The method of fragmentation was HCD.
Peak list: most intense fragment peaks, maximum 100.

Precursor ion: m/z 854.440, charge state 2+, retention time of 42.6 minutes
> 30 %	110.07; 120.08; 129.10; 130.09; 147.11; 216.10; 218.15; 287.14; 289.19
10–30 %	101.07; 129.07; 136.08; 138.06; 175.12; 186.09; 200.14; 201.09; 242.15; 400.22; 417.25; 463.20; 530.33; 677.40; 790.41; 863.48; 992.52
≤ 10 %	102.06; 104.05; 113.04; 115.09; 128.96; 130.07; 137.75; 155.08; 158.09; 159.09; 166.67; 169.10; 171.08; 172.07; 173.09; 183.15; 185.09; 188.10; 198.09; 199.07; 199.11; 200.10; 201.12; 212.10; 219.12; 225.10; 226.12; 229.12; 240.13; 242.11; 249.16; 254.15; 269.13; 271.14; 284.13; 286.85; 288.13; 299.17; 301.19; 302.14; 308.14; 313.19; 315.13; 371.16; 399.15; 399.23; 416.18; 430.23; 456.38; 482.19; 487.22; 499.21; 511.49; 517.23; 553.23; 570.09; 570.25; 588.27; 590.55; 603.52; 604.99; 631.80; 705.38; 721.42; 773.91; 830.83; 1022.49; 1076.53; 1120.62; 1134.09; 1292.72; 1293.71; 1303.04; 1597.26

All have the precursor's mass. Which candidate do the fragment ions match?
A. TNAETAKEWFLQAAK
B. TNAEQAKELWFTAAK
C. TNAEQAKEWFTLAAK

TNAETAKEWFLQAAK, choice A.

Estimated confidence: confident
Peak assignments:
  101.07 imm Q
  102.06 imm E
  120.08 imm F
  129.10 y1-H2O
  130.09 y1-NH3
  147.11 y1
  155.08 int. TA-H2O
  158.09 int. NA-CO
  159.09 imm W
  173.09 int. TA
  186.09 int. NA
  188.10 a2
  198.09 b2-H2O
  199.07 b2-NH3
  200.10 int. QA
  200.14 y2-H2O
  201.09 int. AE
  201.12 y2-NH3
  216.10 b2
  218.15 y2
  242.15 int. LQ
  269.13 b3-H2O
  271.14 int. QAA
  284.13 int. AET-H2O
  287.14 b3
  289.19 y3
  301.19 int. TAK
  302.14 int. AET
  313.19 int. LQA
  315.13 int. NAE
  399.15 b4-NH3
  399.23 y4-H2O
  400.22 y4-NH3
  416.18 b4
  417.25 y4
  430.23 int. ETAK
  463.20 int. EWF
  499.21 b5-H2O
  517.23 b5
  530.33 y5
  570.25 b6-H2O
  588.27 b6
  677.40 y6
  863.48 y7
  992.52 y8
  1120.62 y9